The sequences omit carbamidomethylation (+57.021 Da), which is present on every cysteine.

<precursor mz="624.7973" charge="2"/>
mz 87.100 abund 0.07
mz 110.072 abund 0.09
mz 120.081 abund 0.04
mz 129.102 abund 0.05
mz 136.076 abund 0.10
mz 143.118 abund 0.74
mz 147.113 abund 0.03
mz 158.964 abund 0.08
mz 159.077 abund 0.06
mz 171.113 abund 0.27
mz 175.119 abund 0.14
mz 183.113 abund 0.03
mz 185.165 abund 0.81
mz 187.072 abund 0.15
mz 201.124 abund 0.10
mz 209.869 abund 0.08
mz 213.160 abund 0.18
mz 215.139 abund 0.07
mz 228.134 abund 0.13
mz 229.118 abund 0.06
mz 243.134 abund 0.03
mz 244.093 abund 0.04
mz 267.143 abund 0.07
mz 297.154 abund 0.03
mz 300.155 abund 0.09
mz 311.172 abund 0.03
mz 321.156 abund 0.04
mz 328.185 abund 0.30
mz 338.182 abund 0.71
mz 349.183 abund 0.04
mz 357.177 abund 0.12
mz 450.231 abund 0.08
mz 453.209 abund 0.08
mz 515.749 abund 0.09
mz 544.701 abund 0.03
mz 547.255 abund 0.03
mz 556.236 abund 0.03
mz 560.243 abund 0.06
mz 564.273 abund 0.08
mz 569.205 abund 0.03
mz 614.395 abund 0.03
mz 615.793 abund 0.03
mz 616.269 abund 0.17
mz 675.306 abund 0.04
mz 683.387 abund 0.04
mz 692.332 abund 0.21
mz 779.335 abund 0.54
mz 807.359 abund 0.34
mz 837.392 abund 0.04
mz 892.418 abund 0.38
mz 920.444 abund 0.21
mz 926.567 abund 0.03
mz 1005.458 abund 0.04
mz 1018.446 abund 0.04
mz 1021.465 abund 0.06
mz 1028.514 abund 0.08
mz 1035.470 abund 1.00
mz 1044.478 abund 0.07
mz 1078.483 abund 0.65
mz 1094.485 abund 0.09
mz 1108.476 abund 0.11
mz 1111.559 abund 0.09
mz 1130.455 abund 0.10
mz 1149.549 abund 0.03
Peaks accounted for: 175.12 is y1 +R, 338.18 is y2 +Y, 453.21 is y3 +D, 616.27 is y4 +Y, 779.34 is y5 +Y, 892.42 is y6 +I, 1021.47 is y7 +E, 1078.48 is y8 +G, 171.11 is b2 +GI, 228.13 is b3 +G, 357.18 is b4 +E, 321.16 is y2-NH3, 143.12 is a2, 615.79 is parent-H2O 2+, 159.08 is int. GE-CO, 187.07 is int. GE, 215.14 is int. EI-CO, 243.13 is int. EI, 300.16 is int. IGE, 136.08 is imm Y
Proposed peptide: GIGEIYYDYR (confidence 99%)
Molecular formula: C58H81N13O18 | Calculated monoisotopic mass: 1247.5823 Da | Precursor mass error: -1.8 ppm | Backbone bonds with an ion: 8 of 9 | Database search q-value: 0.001 | From protein: Cytochrome c oxidase polypeptide 1 (coxA, A0A2K5ASW7) | Residues: 492-501 | Species: Candidatus Nitrosocaldus | Observed mass: 1247.580 Da | Cleavage: one end was not made by the enzyme

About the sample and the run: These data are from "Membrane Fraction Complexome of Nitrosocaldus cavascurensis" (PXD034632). The sample derives from Candidatus Nitrosocaldus cavascurensis. enzyme=trypsin. Spectra from Q Exactive HF. These are deconvoluted peaks, so an ion of higher charge, the precursor included, can appear at its 1+ m/z.